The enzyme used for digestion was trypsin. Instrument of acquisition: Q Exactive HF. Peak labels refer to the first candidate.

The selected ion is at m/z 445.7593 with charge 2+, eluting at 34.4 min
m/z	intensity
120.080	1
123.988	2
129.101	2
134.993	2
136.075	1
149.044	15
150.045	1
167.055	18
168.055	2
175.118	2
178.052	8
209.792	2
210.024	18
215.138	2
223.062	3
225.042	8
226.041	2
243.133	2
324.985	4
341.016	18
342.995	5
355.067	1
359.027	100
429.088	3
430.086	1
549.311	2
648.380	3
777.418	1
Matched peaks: 175.118 = y1 +R; 549.311 = y4 +VFQ; 648.380 = y5 +V; 777.418 = y6 +E; 243.133 = b2 +LE; 215.138 = a2; 120.080 = immonium F
Interpretation: LEVVFQR - 90%
Mods: none
Molecular formula: C41H67N11O11
Theoretical neutral mass: 889.5022 Da
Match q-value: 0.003
Precursor neutral mass: 889.504 Da